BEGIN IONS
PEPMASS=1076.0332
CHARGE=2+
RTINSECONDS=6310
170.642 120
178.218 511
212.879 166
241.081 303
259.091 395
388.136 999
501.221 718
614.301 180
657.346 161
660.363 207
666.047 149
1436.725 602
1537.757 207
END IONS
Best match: [Acetyl]-SEEIITPVYC[Carbamidomethyl]TGVSAQVQK
P(correct): 90%
Modifications: acetylation on the N-terminus and carbamidomethylation on C10
Chemical formula: C93H151N23O33S
Theoretical neutral mass: 2150.0565 Da
Error: -2.2 ppm
Backbone bonds with an ion: 6 of 18
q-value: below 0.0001
Species: Homo sapiens
Stretches of unproven order: S1-E2, P7-V13, S14-K19
Fragment assignments:
660.36	y6
1436.73	y13
1537.76	y14 +T
259.09	b2 +[Acetyl]-SE
388.14	b3 +E
501.22	b4 +I
614.30	b5 +I
241.08	b2-H2O

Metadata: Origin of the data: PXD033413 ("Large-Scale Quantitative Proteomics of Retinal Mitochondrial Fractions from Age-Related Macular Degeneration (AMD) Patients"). Sample source (organism): Homo sapiens. Recorded for this sample: material: retinal pigment epithelium, organelle-enriched fraction; clinical group: early AMD (Minnesota Grading System stage 2). Peptides were generated by digestion with trypsin. Mass spectrometer used: Orbitrap Fusion Lumos.